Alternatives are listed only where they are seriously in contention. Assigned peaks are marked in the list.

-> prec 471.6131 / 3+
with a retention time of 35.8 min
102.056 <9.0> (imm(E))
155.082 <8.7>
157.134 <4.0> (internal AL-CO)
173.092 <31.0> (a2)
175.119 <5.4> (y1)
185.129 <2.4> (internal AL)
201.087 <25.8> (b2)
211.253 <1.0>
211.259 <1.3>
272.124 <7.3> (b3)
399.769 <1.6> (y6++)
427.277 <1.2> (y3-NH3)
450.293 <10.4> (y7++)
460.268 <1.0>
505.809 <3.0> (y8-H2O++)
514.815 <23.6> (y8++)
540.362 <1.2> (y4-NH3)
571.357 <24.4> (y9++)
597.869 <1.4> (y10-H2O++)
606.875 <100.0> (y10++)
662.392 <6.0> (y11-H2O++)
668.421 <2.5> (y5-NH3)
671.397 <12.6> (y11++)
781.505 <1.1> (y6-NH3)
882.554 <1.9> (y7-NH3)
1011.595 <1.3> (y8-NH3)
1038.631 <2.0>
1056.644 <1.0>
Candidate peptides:
1. AEALETLQIIRR 0.99
Mods: none | Precursor mass error: +1.9 ppm | Neutral mass: 1411.817 Da | Stretches of unproven order: L7-R11

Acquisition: The biological material was derived from Homo sapiens. Sample details: strain: U2OS; material: cells; method: Q Exactive HF; fraction: F5. Protein digestion was performed with trypsin. Tandem mass spectra were obtained by HCD.